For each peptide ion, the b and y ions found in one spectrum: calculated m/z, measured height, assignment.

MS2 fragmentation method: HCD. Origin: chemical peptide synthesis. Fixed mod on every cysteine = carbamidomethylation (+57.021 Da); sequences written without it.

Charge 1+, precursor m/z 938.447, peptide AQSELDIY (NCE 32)
200.103 100 b2
287.135 43 b3
295.165 16 y2
416.178 48 b4
529.262 20 b5
644.289 50 b6

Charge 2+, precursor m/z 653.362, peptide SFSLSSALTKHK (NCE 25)
147.113 17 y1
235.108 40 b2
284.172 36 y2
322.140 48 b3
412.267 8 y3
435.224 7 b4
436.253 6 y8^2
492.795 15 y9^2
513.314 20 y4
522.256 7 b5
536.311 87 y10^2
580.309 11 b11^2
609.288 1 b6
609.846 11 y11^2
626.398 20 y5
680.325 6 b7
697.436 25 y6
784.468 46 y7
793.409 5 b8
871.500 100 y8
894.457 5 b9
984.584 24 y9
1022.552 6 b10
1071.616 63 y10
1159.611 4 b11

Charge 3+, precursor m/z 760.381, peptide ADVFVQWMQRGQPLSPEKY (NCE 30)
182.081 8 y1
187.071 26 b2
286.140 100 b3
310.176 44 y2
417.224 15 y7^2
433.208 49 b4
439.219 4 y3
532.277 22 b5
536.271 77 y4
587.814 13 y10^2
623.304 40 y5
631.311 3 b10^2
651.844 13 y11^2
660.335 7 b6
717.364 34 y12^2
736.388 4 y6
810.404 70 y13^2
833.440 65 y7
846.414 6 b7
874.433 84 y14^2
923.967 84 y15^2
997.501 78 y16^2
1018.520 7 y9
1047.036 14 y17^2
1104.549 6 y18^2
1261.615 3 b10
1433.721 4 y12
1446.695 9 b12

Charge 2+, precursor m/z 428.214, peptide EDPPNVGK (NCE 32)
147.113 5 y1
204.134 16 y2
245.077 9 b2
257.653 6 y5^2
303.203 12 y3
306.179 100 y6^2
417.246 9 y4
514.298 77 y5
611.351 70 y6

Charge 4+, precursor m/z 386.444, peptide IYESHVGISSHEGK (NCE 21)
147.113 2 y1
204.134 4 y2
235.622 2 y4^2
277.155 4 b2
279.138 1 y5^2
315.648 2 b5^2
322.654 5 y6^2
333.177 3 y3
350.849 5 y10^3
379.196 1 y7^2
379.860 6 y11^3
407.706 7 y8^2
422.874 22 y12^3
457.241 5 y9^2
470.236 3 y4
477.228 100 y13^3
525.770 5 y10^2
557.268 4 y5
569.286 29 y11^2
630.288 1 b5
633.807 16 y12^2
644.300 11 y6
757.384 1 y7
786.378 2 b7
814.405 8 y8
913.474 2 y9